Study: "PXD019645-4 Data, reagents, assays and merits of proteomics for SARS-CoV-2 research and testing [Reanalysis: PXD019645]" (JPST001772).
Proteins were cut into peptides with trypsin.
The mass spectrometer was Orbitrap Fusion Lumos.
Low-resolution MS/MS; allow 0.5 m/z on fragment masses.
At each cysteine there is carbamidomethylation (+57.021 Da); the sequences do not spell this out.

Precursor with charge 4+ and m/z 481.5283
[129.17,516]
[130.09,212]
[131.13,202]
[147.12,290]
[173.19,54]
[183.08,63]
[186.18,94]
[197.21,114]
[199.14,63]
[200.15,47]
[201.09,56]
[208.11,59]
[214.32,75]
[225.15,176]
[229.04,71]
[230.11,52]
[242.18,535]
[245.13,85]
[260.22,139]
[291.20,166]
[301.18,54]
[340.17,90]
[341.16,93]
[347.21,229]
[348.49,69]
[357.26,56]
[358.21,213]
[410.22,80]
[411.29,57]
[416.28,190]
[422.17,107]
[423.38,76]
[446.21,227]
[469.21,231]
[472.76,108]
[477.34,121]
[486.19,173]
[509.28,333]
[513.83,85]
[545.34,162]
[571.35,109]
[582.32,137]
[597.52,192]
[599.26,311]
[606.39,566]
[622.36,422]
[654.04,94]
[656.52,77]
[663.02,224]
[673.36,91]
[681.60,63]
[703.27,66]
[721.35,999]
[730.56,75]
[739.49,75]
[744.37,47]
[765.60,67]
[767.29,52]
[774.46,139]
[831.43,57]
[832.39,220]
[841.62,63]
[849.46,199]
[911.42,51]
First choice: KLDELLGKDHTQVVSLK (almost certain)
Mods: none | Elemental formula: C85H147N23O27 | Calculated mass: 1922.0837 Da | Share of listed intensity explained: 51% | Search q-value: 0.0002 | Observed mass: 1922.084 Da
Peaks accounted for: y1-H2O (129.17) | y1 (147.12) | b2-NH3 (225.15) | b2 (242.18) | y2 (260.22) | b3-NH3 (340.17) | y3 (347.21) | b3 (357.26) | y4 (446.21) | b4-NH3 (469.21) | parent-H2O⁴⁺ (477.34) | b4 (486.19) | y9²⁺ (513.83) | y5 (545.34) | a5 (571.35) | b5-NH3 (582.32) | b5 or y16³⁺ (599.26) | y11²⁺ (606.39) | y12-H2O²⁺ (654.04) | y12²⁺ (663.02) | y6 (673.36) | b13-H2O²⁺ (730.56) | b13²⁺ (739.49) | y7 (774.46) | b15²⁺ or y15-H2O²⁺ (832.39) | y15²⁺ (841.62) | y8 (911.42)